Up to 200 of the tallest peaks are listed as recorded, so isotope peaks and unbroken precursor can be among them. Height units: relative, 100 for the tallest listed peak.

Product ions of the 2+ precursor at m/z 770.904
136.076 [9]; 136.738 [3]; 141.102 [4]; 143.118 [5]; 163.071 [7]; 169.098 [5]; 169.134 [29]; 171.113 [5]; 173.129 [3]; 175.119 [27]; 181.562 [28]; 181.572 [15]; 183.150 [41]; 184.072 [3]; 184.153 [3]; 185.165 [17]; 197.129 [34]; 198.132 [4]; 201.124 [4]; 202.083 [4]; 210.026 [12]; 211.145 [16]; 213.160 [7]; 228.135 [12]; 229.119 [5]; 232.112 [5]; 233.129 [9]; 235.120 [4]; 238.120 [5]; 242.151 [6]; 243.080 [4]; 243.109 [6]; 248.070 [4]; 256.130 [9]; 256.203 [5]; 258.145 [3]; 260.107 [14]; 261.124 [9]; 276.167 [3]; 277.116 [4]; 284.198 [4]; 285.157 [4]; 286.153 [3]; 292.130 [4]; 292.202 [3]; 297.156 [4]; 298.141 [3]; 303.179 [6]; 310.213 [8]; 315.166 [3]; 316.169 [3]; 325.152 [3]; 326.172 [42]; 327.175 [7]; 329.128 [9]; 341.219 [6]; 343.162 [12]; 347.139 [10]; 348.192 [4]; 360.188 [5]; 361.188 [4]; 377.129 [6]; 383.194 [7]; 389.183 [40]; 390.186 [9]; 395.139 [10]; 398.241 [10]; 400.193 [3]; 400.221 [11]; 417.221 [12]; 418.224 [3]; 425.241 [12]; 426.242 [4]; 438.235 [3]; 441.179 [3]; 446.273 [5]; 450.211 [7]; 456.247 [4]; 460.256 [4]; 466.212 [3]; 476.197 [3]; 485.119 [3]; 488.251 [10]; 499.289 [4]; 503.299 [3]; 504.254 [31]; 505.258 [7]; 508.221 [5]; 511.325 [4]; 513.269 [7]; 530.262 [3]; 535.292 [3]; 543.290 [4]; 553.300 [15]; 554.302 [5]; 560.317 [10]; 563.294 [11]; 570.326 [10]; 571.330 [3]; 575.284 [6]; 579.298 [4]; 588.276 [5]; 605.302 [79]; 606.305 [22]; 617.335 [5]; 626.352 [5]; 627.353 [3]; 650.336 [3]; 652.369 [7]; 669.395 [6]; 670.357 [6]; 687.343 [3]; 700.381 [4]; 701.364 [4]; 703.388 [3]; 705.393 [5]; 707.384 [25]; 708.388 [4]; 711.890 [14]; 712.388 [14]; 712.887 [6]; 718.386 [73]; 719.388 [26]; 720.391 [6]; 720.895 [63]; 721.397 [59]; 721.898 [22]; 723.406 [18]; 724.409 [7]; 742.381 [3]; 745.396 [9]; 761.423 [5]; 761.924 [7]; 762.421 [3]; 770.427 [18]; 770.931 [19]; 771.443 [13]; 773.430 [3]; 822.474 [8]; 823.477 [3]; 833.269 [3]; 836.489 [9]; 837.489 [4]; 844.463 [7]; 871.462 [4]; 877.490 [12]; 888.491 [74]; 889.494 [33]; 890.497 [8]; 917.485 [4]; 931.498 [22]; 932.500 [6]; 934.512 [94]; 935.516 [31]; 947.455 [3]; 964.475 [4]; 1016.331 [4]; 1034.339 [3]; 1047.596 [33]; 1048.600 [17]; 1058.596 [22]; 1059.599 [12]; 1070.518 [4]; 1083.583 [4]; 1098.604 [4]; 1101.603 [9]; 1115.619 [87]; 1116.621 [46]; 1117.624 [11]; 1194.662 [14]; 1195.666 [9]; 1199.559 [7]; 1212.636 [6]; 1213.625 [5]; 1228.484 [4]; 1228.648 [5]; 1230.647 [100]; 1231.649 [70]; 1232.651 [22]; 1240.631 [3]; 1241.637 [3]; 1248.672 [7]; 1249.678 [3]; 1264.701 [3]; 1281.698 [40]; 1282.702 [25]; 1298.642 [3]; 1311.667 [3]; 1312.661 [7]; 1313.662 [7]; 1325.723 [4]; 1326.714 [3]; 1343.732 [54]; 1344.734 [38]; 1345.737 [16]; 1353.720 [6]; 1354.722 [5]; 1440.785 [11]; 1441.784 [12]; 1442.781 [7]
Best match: VC(cam)SFLGK(ac)FNK(ac)TR
Estimated probability: 90%
Modifications: carbamidomethylation on C2, acetylation on K7 and acetylation on K10; Formula: C69H109N19O19S; Explained intensity: 16%; Backbone bonds with an ion: 10 of 11; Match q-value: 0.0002; Measured neutral mass: 1539.793 Da; Residues whose order the peaks leave open: V1-C2
Ions assigned: 143.118 K(ac) immonium, 175.119 y1, 232.112 a2, 260.107 b2, 276.167 y2, 329.128 b3-H2O, 347.139 b3, 446.273 y3, 476.197 b4-H2O, 543.290 y4-NH3, 560.317 y4, 707.384 y5, 708.388 y5 isotope, 877.490 y6, 917.485 y7-NH3, 934.512 y7, 935.516 y7 isotope, 1047.596 y8, 1048.600 y8 isotope, 1194.662 y9, 1195.666 y9 isotope, 1281.698 y10, 1282.702 y10 isotope

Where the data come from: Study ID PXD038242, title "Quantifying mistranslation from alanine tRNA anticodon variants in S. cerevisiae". The sample is from Saccharomyces cerevisiae. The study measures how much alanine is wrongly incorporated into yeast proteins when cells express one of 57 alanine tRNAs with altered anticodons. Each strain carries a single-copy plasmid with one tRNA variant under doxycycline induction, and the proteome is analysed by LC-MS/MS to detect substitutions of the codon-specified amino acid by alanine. Experimental condition: material: cells; medium: medium lacking leucine and uracil. The protein sample was treated with trypsin for digestion. These are HCD spectra acquired on Orbitrap Eclipse.